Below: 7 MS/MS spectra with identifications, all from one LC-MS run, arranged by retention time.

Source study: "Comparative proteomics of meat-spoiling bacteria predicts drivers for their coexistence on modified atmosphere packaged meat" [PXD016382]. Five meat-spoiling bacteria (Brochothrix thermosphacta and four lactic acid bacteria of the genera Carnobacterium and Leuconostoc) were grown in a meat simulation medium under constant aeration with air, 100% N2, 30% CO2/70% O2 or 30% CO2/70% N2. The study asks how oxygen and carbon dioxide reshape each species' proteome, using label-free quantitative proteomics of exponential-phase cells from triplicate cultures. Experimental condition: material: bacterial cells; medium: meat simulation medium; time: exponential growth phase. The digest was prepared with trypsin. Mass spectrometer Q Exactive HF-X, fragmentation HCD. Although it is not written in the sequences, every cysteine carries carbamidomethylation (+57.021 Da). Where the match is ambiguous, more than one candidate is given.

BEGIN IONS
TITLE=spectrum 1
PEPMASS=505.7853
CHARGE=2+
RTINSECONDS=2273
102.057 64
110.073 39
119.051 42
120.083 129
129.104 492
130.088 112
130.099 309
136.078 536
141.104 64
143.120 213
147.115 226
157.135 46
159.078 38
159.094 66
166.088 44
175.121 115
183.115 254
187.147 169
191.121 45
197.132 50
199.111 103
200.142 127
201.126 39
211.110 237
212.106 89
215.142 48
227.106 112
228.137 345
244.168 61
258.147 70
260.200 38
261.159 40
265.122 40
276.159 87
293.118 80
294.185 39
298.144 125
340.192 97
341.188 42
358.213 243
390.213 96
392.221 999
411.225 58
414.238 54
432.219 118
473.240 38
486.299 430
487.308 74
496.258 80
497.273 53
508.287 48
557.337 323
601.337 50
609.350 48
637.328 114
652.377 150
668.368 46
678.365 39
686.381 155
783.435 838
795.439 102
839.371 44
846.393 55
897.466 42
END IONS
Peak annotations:
mz,ion
147.115,y1 +K
276.159,y2 +E
486.299,y4 +PL
557.337,y5 +A
686.381,y6 +E
783.435,y7 +P
392.221,y7 2+
228.137,b2 +IN
129.104,y1-H2O
130.088,y1-NH3
258.147,y2-H2O
668.368,y6-H2O
211.110,b2-NH3
200.142,a2
497.273,parent-NH3 2+
199.111,int PE-CO
212.106,int NP
227.106,int PE
298.144,int PEA
340.192,int PLE
508.287,int PEAPL
637.328,int PEAPLE
102.057,Imm-E
Possible identities:
1. INPEAPLEK (0.99)
Organism: Carnobacterium maltaromaticum
Neutral mass: 1009.556 Da
Order not shown by the fragments: I1-N2, P6-L7

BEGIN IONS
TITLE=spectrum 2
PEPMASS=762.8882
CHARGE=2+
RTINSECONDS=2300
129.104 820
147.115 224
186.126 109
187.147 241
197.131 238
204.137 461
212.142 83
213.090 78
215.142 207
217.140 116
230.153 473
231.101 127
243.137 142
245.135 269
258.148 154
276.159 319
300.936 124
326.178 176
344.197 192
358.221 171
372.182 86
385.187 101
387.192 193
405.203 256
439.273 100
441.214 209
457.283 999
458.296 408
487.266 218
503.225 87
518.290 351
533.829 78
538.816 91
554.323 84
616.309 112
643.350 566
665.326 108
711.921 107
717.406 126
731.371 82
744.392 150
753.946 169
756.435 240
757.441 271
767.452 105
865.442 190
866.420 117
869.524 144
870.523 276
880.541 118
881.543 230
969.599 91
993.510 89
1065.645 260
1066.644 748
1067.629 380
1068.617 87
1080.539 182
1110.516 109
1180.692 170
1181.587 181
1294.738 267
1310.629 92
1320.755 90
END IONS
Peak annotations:
mz,ion
147.115,y1 +K
518.290,y4 +EEL
665.326,y5 +M[+15.9949]
865.442,y7 +TV
993.510,y8 +Q
1080.539,y9 +S
1181.587,y10 +T
1310.629,y11 +E
215.142,b2 +IT
129.104,y1-H2O
197.131,b2-H2O
326.178,b3-H2O
187.147,a2
Possible identities:
1. ITETSQTVM[+15.9949]EELK (0.95)
2. ITETSQTVM[+15.9949]ELEK (0.05)
Organism: Carnobacterium maltaromaticum
Neutral mass: 1523.762 Da
Order not shown by the fragments: I1-T2, T7-V8, E10-L12
Probable second peptide in the scan: TKNNPVLIGEPGVGK/2 at m/z 761.95, with y2 204.137, b2 230.153, b3 344.197, y5 457.283, y7 643.350, y8 756.435, b7 767.452, y9 869.524, b8 880.541, y11 1065.645

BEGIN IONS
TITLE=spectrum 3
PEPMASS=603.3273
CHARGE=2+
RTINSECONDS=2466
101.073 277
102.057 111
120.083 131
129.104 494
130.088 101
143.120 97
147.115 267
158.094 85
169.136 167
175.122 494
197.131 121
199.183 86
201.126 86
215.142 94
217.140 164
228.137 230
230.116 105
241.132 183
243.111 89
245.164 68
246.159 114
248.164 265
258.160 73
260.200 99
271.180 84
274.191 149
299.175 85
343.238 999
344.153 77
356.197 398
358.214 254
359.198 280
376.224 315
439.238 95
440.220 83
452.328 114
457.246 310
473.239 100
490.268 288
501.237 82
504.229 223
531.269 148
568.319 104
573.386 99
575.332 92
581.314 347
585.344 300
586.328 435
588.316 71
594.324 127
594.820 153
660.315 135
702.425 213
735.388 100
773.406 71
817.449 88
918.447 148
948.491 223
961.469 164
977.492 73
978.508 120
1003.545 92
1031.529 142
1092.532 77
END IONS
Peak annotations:
mz,ion
175.122,y1 +R
573.386,y5
702.425,y6 +E
817.449,y7 +D
948.491,y8 +M
258.160,b2 +TR
504.229,b4 +MD
918.447,b8
1031.529,b9 +L
158.094,y1-NH3
271.180,y2-NH3
241.132,b2-NH3
594.324,parent-H2O 2+
594.820,parent-NH3 2+
102.057,Imm-E
Possible identities:
1. TRMDELTALR (0.99)
Organism: Carnobacterium maltaromaticum
Neutral mass: 1204.640 Da
Order not shown by the fragments: T1-R2, L6-A8

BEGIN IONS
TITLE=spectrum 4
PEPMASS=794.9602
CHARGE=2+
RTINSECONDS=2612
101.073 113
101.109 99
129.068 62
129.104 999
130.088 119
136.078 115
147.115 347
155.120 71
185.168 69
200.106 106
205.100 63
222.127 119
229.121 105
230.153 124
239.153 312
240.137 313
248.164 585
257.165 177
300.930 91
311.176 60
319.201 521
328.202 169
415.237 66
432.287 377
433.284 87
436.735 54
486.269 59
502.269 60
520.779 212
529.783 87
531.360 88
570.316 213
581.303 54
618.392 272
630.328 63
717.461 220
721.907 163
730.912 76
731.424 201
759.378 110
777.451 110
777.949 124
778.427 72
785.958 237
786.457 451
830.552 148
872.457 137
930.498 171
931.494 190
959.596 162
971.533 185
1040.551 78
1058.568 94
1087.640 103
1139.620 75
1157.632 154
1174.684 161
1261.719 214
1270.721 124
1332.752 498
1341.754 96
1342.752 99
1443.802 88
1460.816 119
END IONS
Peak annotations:
mz,ion
147.115,y1 +K
248.164,y2 +T
319.201,y3 +A
432.287,y4 +L
531.360,y5 +V
618.392,y6 +S
717.461,y7 +V
830.552,y8 +I
959.596,y9 +E
1087.640,y10 +Q
1174.684,y11 +S
1261.719,y12 +S
1332.752,y13 +A
1460.816,y14 +Q
730.912,y14 2+
257.165,b2 +KQ
328.202,b3 +A
415.237,b4 +S
502.269,b5 +S
630.328,b6 +Q
759.378,b7 +E
872.457,b8 +I
436.735,b8 2+
971.533,b9 +V
486.269,b9 2+
1058.568,b10 +S
529.783,b10 2+
1157.632,b11 +V
1270.721,b12 +L
1341.754,b13 +A
721.907,b14 2+ +T
129.104,y1-H2O
130.088,y1-NH3
230.153,y2-H2O
1443.802,y14-NH3
239.153,b2-H2O
240.137,b2-NH3
311.176,b3-NH3
1040.551,b10-H2O
520.779,b10-H2O 2+
1139.620,b11-H2O
570.316,b11-H2O 2+
101.109,a1
785.958,parent-H2O 2+
200.106,int QA
101.073,Imm-Q
1342.752,b13 isotope
Possible identities:
1. KQASSQEIVSVLATK (0.99)
Organism: Carnobacterium maltaromaticum
Neutral mass: 1587.906 Da
Order not shown by the fragments: none

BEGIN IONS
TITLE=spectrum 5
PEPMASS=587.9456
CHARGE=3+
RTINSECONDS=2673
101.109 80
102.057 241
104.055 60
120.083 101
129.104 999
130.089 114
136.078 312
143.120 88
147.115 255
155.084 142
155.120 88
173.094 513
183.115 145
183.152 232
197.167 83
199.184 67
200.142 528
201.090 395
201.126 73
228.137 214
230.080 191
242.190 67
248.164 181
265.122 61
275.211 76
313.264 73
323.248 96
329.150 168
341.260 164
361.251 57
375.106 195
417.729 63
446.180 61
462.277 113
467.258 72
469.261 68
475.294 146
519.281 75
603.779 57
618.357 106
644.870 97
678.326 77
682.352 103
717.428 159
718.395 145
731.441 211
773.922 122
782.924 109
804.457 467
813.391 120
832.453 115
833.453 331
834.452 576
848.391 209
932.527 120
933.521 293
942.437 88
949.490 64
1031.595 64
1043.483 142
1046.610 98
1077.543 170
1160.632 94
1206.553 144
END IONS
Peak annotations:
mz,ion
147.115,y1 +K
275.211,y2 +K
519.281,y4 +DE
682.352,y5 +Y
813.391,y6 +M
942.437,y7 +E
1043.483,y8 +T
1206.553,y9 +Y
603.779,y9 2+
228.137,b2 +NL
129.104,y1-H2O
130.089,y1-NH3
200.142,a2
329.150,int NDV
101.109,Imm-K
102.057,Imm-E
104.055,Imm-M
136.078,Imm-Y
Possible identities:
1. NLNDVYTEMYDEKK (0.99)
Organism: Carnobacterium maltaromaticum
Neutral mass: 1760.815 Da
Order not shown by the fragments: N1-L2, N3-V5, D11-E12

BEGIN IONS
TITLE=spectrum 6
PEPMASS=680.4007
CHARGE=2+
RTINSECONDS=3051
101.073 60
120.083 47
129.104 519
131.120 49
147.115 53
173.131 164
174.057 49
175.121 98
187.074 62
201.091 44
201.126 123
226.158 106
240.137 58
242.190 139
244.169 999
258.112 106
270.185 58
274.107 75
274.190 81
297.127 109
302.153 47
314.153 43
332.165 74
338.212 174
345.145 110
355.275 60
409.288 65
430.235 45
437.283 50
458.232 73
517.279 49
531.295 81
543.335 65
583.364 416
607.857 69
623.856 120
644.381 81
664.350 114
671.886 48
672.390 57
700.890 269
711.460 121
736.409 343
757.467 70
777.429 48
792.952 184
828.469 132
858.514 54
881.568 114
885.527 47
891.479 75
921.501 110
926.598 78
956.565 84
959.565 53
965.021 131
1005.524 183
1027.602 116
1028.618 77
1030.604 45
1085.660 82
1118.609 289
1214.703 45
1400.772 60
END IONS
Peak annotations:
mz,ion
175.121,y1 +R
274.190,y2 +V
517.279,y4 +NE
664.350,y5 +F
777.429,y6 +L
891.479,y7 +N
1005.524,y8 +N
1118.609,y9 +L
623.856,y10 2+ +K
242.190,b2 +LK
355.275,b3 +L
583.364,b5 +NN
671.886,parent-NH3 2+
120.083,Imm-F
672.390,parent-NH3 2+ isotope
Possible identities:
1. LKLNNLFNEVR (0.99)
Organism: Carnobacterium maltaromaticum
Neutral mass: 1358.787 Da
Order not shown by the fragments: N8-E9

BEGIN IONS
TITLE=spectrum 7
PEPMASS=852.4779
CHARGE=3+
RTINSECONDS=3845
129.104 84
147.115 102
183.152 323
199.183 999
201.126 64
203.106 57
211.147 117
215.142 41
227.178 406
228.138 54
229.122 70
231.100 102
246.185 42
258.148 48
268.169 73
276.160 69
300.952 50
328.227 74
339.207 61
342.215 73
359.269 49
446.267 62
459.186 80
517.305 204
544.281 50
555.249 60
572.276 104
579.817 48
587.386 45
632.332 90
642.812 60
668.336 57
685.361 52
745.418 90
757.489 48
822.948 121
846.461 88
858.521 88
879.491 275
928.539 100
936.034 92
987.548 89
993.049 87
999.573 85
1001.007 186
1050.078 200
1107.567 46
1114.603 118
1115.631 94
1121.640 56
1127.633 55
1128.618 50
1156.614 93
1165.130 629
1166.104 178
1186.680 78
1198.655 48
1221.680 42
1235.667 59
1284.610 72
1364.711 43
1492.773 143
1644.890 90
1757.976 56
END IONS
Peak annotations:
mz,ion
147.115,y1 +K
276.160,y2 +E
446.267,y4 +GI
517.305,y5 +A
632.332,y6 +D
745.418,y7 +I
987.548,y9 +EI
1186.680,y11 +AK
1644.890,y15
822.948,y15 2+
1757.976,y16 +I
879.491,y16 2+
936.034,y17 2+ +I
993.049,y18 2+ +N
1050.078,y19 2+ +N
1114.603,y20 2+ +E
1165.130,y21 2+ +T
227.178,b2 +II
328.227,b3 +T
685.361,b6 +ENN
129.104,y1-H2O
258.148,y2-H2O
1156.614,y21-NH3 2+
668.336,b6-NH3
199.183,a2
201.126,int DI-CO
203.106,int TE-CO
215.142,int IT
228.138,int NI
229.122,int DI
231.100,int TE
459.186,int TENN
Possible identities:
1. IITENNIITEDIAKEIIDAGIEK (0.99)
Organism: Carnobacterium maltaromaticum
Neutral mass: 2554.412 Da
Order not shown by the fragments: T9-I12, A13-K14, E15-I16, G20-I21